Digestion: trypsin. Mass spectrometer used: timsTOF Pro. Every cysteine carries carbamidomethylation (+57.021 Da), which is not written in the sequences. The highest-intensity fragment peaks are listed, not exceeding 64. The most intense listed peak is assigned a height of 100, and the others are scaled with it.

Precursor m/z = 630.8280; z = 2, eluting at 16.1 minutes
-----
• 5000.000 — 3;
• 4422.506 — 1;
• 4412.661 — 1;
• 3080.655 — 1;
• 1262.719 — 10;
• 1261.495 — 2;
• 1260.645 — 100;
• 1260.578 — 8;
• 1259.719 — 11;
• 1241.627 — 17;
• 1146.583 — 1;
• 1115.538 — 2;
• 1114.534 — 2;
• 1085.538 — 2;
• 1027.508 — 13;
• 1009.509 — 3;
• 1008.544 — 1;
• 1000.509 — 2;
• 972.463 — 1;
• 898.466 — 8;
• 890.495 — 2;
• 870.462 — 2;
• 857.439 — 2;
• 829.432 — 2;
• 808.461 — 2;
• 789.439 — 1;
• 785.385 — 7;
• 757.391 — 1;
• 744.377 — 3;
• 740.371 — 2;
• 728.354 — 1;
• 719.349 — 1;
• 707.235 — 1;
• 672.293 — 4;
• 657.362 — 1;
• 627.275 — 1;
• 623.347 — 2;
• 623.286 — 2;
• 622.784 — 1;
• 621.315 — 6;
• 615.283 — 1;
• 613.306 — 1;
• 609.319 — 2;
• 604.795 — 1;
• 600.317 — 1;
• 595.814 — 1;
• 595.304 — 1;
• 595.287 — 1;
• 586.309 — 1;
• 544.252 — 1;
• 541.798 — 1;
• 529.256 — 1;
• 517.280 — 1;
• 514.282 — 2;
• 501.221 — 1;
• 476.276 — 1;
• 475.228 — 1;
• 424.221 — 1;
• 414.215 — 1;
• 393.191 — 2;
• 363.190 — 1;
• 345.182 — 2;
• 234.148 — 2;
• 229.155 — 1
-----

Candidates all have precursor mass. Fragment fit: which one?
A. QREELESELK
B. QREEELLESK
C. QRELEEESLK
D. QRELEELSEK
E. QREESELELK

The peptide is QREEELLESK (B). Matched b and y ions: 7 for A, 11 for B, 7 for C, 8 for D and 4 for E.

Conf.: confident
Assigned peaks:
234.15 y2
345.18 y3-H2O
363.19 y3
393.19 b6++
414.22 b3
424.22 y7++
476.28 y4
672.29 b5
757.39 a6
785.39 b6
829.43 y7-H2O
898.47 b7
1009.51 b8-H2O
1027.51 b8
1114.53 b9
1115.54 y9-NH3
1260.65 parent